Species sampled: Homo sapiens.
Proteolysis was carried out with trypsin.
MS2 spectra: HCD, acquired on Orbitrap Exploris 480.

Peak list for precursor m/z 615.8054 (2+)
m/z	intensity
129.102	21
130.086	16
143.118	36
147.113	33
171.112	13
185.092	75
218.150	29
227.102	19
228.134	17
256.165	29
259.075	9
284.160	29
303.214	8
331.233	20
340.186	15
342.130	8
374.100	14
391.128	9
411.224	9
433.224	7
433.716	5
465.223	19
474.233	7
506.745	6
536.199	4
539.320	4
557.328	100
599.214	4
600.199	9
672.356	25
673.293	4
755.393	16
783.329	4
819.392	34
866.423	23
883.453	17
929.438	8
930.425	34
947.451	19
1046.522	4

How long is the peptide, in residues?
Residue count: 11.

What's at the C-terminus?
Lysine, written K.

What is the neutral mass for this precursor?
The expression (m/z − 1.00728) × 2 evaluates to 1229.596 Da.

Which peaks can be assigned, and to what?
  129.102 y1-H2O
  130.086 y1-NH3
  143.118 AV-CO internal
  147.113 y1
  171.112 AV internal
  185.092 b2
  218.150 y2
  227.102 PE internal
  228.134 VQ internal
  256.165 a3
  284.160 b3
  331.233 y3
  340.186 PEL internal
  342.130 DPE internal
  391.128 QM[Oxidation]D internal
  411.224 PELA internal
  465.223 y8-H2O^2+
  474.233 y8^2+
  539.320 y5-H2O
  557.328 y5
  672.356 y6
  755.393 y7-CH4SO
  819.392 y7
  883.453 y8-CH4SO
  929.438 y8-H2O
  930.425 y8-NH3
  947.451 y8
  1046.522 y9

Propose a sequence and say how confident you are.
[Acetyl]-AAVQM[Oxidation]DPELAK
P(correct): 0.99